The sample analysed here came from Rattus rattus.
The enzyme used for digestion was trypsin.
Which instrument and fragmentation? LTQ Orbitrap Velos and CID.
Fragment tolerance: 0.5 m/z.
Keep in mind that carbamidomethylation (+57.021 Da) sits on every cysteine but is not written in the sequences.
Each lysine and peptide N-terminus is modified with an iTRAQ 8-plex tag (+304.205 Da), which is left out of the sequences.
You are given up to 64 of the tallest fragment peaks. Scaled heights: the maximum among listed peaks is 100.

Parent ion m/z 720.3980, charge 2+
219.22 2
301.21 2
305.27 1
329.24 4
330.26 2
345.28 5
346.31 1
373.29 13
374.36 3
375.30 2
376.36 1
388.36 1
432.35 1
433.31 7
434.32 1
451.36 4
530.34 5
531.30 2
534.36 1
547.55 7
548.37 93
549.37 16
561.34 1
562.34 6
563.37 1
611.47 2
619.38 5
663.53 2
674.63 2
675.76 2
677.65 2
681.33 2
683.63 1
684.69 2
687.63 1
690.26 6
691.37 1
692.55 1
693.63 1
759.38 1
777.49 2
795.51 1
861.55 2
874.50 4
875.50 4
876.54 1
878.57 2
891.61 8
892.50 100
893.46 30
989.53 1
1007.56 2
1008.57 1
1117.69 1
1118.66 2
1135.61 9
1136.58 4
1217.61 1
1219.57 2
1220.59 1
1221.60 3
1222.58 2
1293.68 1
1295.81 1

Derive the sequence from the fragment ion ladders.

The neutral mass is 1438.781 Da for the 2+ precursor at m/z 720.3980.

y series, read from the C-terminus, starting from water plus a proton (19.018):
y1 451.36: +432.34 = K(+304.21)
y2 548.37: +97.01 = P
y? 1007.56: +459.19 = residues not identified by this step
What is left from the last y ion to MH+: 432.23 = Q with the terminal +304.21

For the b series, read from the N-terminus and start from a proton (1.007):
b2 562.34: +561.33 = a gap that may be A + W, or C(+57.02) + P, or E + Q, or R + T, after taking off the terminal +304.21 (this step gives no order)
b3 690.26: +127.92 = Q
b4 777.49: +87.23 = S
b5 892.50: +115.01 = D
Step from the final b ion to the whole peptide (MH+ - H2O): 529.28 = a gap that may be K(+304.21) + P (this step gives no order)

The complement of y 1007.56 lies 129.10 from b 562.34: E

Sequence matched: QEQSDPK (theoretical mass 1438.788 Da).

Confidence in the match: almost certain, 99%
Fragment ions:
892.50 b5
548.37 y2
893.46 b5 isotope
549.37 y2 isotope
562.34 b2
690.26 b3
530.34 y2-H2O
875.50 b5-NH3
874.50 b5-H2O
451.36 y1
1007.56 y6
777.49 b4
531.30 y2-H2O isotope
876.54 b5-NH3 isotope
691.37 b3 isotope
563.37 b2 isotope
1008.57 y6 isotope